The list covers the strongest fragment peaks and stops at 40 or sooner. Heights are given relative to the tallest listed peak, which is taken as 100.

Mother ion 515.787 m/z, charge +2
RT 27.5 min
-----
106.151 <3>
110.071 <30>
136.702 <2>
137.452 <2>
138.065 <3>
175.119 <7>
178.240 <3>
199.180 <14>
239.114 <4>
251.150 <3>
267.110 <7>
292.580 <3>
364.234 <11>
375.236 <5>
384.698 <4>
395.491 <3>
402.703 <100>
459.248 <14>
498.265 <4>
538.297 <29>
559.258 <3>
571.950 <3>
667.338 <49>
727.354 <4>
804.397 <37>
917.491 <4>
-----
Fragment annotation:
- y1 +R, 175.119
- y3 +SL, 375.236
- y4 +Y, 538.297
- y5 +E, 667.338
- y6 +H, 804.397
- y6++, 402.703
- y7 +L, 917.491
- y7++, 459.248
- b3 +LLH, 364.234
- a2, 199.180
- HE-CO internal, 239.114
- LH internal, 251.150
- HE internal, 267.110
- imm. H, 110.071
Sequences that fit:
- LLHEYSLR - 99%
PTMs: none; Formula: C47H75N13O13; Monoisotopic mass: 1029.5607 Da; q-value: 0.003; Source protein: Trimethylamine methyltransferase (CPZ25_013865, A0A4P9C9U6); Protein positions: 19-26; Protein's organism: Eubacterium maltosivorans; Measured neutral mass: 1029.559 Da; Cleavage: one end was not made by the enzyme

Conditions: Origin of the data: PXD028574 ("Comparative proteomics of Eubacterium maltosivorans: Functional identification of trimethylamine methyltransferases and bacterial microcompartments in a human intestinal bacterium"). The sample is from Eubacterium maltosivorans. The sample: material: cells; medium: basal medium with 2.5 g/L peptone and 2.5 g/L yeast extract; treatment: betaine; dose: 20 mM; time: late exponential phase. Peptides were generated by digestion with trypsin. Which instrument and fragmentation? Orbitrap Exploris 480 and HCD.